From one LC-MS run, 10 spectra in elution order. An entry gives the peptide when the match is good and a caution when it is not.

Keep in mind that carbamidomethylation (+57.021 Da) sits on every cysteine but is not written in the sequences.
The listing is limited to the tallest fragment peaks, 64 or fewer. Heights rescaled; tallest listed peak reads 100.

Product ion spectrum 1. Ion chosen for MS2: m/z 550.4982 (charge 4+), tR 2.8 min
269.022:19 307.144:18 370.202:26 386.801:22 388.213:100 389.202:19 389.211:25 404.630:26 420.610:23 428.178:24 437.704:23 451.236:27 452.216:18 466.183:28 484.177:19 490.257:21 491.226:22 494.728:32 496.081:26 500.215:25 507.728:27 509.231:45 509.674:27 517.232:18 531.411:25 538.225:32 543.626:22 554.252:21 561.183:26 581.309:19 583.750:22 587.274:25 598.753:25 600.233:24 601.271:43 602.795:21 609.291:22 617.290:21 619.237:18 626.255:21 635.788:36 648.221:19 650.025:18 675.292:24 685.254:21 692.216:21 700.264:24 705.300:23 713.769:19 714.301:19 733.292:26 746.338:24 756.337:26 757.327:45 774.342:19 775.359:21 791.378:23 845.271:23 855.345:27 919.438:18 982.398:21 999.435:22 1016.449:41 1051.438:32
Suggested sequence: none found
Observed mass: 2197.964 Da

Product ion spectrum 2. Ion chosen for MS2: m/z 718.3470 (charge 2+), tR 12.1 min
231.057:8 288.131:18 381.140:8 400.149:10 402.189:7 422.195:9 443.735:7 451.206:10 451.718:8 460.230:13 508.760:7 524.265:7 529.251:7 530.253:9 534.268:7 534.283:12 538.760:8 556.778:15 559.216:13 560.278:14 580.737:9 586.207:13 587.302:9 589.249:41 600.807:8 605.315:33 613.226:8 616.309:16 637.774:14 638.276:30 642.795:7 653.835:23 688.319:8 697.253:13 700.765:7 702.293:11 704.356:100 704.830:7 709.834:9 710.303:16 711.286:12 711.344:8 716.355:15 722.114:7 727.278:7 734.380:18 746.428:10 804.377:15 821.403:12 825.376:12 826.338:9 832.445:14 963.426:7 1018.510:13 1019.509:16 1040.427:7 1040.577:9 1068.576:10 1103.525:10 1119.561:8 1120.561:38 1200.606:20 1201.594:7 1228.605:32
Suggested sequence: WETGEVQAQSATK with an M+1 precursor
Estimated confidence: moderate, 80%
Observed mass: 1434.679 Da (M+1 peak)
Matched peaks: 1120.561 (y11 isotope) | 605.315 (y6) | 288.131 (a2) | 1019.509 (y10 isotope) | 716.355 (y7-NH3) | 560.278 (y11++) | 832.445 (y8) | 1018.510 (y10) | 534.283 (y5) | 702.293 (b6) | 587.302 (y6-H2O) | 1119.561 (y11)

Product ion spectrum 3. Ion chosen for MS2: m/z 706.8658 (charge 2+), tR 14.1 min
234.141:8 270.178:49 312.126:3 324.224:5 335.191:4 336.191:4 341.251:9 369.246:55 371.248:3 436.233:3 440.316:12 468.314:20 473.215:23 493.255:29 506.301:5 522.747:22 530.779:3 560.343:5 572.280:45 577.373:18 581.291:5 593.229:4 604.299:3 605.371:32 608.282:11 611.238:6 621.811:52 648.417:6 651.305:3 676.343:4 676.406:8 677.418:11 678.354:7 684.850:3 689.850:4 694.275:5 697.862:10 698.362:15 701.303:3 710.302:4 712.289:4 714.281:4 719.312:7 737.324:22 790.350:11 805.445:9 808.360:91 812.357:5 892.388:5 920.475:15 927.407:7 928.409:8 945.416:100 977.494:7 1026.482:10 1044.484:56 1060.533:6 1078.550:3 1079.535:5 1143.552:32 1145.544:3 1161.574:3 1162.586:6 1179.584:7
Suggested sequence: GLVVVHAEDGTTSK
Estimated confidence: very high, 99%
Observed mass: 1411.717 Da
Matched peaks: 945.416 (y9) | 808.360 (y8) | 1044.484 (y10) | 369.246 (b4) | 621.811 (y12++) | 270.178 (b3) | 572.280 (y11++) | 605.371 (b6) | 1143.552 (y11) | 493.255 (y5) | 473.215 (y9++) | 737.324 (y7) | 522.747 (y10++) | 468.314 (b5) | 577.373 (a6) | 698.362 (p-H2O++ isotope) | 920.475 (b9) | 440.316 (a5) | 608.282 (y6) | 790.350 (y8-H2O) | 697.862 (p-H2O++) | 1026.482 (y10-H2O) | 341.251 (a4) | 805.445 (b8) | 676.406 (b7) | 234.141 (y2) | 678.354 (y13++) | 719.312 (y7-H2O) | 977.494 (b10) | 1179.584 (b12) | 927.407 (y9-H2O) | 648.417 (a7) | 1060.533 (b11-H2O) | 581.291 (b12-H2O++) | 335.191 (y3) | 436.233 (y4) | 1078.550 (b11) | 1161.574 (b12-H2O)

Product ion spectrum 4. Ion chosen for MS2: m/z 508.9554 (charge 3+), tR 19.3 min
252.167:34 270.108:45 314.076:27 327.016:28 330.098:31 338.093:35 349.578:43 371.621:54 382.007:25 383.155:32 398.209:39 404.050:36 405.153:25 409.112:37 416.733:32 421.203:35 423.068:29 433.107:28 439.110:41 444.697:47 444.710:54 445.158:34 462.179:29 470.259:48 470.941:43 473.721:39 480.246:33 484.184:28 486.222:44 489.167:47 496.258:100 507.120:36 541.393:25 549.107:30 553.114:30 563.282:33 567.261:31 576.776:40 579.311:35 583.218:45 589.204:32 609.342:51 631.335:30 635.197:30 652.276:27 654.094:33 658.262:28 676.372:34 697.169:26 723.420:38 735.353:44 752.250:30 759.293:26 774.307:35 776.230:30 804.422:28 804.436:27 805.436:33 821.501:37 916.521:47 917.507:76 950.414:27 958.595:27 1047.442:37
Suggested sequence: IQEHPVVLLPSHR
Estimated confidence: very low, 35%
Observed mass: 1523.844 Da
Matched peaks: 496.258 (y4) | 609.342 (y5) | 916.521 (b8) | 821.501 (y7)

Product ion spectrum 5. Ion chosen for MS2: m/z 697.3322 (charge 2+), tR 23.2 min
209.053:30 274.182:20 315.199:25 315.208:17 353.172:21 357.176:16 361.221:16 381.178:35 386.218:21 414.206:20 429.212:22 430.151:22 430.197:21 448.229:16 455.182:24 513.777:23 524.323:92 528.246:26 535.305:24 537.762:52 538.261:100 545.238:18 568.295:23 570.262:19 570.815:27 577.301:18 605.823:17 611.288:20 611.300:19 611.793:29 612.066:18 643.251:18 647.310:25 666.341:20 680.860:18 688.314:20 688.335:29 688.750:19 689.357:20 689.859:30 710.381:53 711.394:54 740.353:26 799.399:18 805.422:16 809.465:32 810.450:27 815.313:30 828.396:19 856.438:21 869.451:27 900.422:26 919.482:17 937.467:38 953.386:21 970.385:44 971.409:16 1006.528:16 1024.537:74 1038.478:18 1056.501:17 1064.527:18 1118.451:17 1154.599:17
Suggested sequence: TAFHDNEATFLK
Estimated confidence: moderate, 65%
Observed mass: 1392.650 Da
Matched peaks: 537.762 (y9++) | 970.385 (b9-NH3) | 937.467 (y8) | 688.335 (p-H2O++) | 611.300 (y10++) | 1056.501 (y9-H2O) | 805.422 (y7-NH3)

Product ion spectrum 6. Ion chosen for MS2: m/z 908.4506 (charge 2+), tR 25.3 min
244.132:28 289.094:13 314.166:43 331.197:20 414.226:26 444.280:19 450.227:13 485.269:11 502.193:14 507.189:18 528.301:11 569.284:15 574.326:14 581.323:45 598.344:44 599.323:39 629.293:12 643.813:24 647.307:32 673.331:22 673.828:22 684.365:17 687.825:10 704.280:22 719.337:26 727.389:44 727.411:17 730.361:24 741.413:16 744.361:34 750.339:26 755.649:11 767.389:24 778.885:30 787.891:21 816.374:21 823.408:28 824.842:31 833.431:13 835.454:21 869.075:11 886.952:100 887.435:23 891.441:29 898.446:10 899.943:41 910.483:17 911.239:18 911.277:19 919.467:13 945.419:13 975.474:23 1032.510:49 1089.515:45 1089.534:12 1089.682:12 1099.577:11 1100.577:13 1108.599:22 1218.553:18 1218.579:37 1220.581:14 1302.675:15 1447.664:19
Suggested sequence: LEALK(carb)EGGGSLAEYHAK
Estimated confidence: very low, 35%
Observed mass: 1814.887 Da
Matched peaks: 1032.510 (y10) | 581.323 (b5-NH3) | 598.344 (b5) | 727.389 (b6) | 314.166 (b3) | 899.943 (p-NH3++) | 1218.579 (y12) | 647.307 (y5) | 778.885 (y15-NH3++) | 823.408 (b8-H2O) | 414.226 (internal LK(carb)E) | 767.389 (b7-NH3) | 975.474 (y9) | 629.293 (y5-H2O) | 1089.534 (y11) | 485.269 (internal EALK(carb)) | 898.446 (b9)

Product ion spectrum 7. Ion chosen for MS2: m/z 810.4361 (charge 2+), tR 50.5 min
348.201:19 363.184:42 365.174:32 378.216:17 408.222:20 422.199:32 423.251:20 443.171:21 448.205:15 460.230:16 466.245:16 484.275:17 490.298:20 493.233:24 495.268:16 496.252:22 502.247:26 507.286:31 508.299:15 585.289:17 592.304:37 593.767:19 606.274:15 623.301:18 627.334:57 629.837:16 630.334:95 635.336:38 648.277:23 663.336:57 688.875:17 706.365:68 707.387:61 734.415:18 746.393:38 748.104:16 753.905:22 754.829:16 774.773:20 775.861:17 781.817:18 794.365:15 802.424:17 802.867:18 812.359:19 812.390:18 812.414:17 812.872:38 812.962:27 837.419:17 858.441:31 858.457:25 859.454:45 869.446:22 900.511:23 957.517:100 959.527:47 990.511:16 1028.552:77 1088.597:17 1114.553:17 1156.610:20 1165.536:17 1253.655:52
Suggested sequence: GVN(-nh3)LPGAAVDLPAVSEK
Estimated confidence: very low, 35%
Observed mass: 1618.858 Da
Matched peaks: 957.517 (y9) | 630.334 (y6) | 1028.552 (y10) | 627.334 (y13++) | 663.336 (b8) | 1253.655 (y13) | 363.184 (y3) | 592.304 (b7) | 858.457 (y8) | 1156.610 (y12) | 990.511 (b11)

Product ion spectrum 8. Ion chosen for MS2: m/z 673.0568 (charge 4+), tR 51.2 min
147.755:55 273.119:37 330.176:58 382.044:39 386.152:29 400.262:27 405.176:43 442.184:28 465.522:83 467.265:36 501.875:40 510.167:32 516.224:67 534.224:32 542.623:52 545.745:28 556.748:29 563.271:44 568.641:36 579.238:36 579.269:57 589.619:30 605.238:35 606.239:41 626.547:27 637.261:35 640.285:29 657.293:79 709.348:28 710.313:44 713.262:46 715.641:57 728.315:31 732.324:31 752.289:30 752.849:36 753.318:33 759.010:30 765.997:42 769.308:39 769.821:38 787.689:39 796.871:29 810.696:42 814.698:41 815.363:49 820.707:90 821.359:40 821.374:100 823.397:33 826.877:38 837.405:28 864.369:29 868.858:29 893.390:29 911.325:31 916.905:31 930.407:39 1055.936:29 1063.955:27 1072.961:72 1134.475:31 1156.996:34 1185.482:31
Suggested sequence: MVVSQIDGHMSGQMVEHLMN(deam)SVMK
Estimated confidence: low, 40%
Observed mass: 2688.198 Da
Matched peaks: 579.269 (y5) | 710.313 (y6) | 930.407 (y16++) | 752.849 (y13++) | 1156.996 (b21++) | 823.397 (y7)

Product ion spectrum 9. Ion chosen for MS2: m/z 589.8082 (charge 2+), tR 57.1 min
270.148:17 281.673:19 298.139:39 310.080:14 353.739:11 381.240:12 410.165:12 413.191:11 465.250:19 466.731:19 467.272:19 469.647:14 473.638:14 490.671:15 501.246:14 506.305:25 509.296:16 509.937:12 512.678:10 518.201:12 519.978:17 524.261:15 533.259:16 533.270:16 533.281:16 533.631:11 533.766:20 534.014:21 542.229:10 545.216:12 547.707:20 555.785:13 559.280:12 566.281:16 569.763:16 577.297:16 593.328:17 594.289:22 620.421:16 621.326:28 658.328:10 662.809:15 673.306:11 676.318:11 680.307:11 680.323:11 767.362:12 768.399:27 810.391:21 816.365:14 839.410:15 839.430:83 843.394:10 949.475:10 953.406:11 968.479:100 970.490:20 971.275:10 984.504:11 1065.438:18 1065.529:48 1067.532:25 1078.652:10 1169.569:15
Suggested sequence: LPEAFDFIAR
Estimated confidence: very high, 99%
Observed mass: 1177.602 Da
Matched peaks: 968.479 (y8) | 839.430 (y7) | 1065.529 (y9) | 298.139 (internal PEA) | 621.326 (y5) | 768.399 (y6) | 506.305 (y4) | 533.270 (y9++) | 524.261 (y9-H2O++) | 673.306 (b6)

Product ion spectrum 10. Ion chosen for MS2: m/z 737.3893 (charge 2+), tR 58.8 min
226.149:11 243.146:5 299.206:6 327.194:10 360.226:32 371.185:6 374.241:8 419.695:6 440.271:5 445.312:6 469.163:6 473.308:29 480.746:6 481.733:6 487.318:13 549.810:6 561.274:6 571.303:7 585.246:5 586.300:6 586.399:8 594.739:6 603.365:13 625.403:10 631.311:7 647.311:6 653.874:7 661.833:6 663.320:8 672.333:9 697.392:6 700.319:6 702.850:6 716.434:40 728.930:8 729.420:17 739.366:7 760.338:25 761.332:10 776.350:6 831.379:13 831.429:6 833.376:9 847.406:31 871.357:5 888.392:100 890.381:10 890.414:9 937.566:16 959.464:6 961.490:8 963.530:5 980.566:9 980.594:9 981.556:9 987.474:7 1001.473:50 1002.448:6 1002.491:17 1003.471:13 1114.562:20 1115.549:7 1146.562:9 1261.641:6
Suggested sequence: VLFLLGAD(-h2o)GGCITR
Estimated confidence: high, 85%
Observed mass: 1472.764 Da
Matched peaks: 888.392 (y9) | 1001.473 (y10) | 360.226 (b3) | 473.308 (b4) | 760.338 (y7) | 1114.562 (y11) | 831.379 (y8) | 625.403 (b6-H2O) | 663.320 (y6) | 374.241 (internal LFL) | 586.399 (b5) | 631.311 (y12++) | 445.312 (a4) | 1261.641 (y12) | 871.357 (y9-NH3)

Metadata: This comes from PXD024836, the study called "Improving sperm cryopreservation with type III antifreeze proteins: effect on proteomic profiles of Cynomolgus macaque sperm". Sample conditions: organism: Macaca fascicularis; material: sperm. The protease used was trypsin. The data come from timsTOF Pro.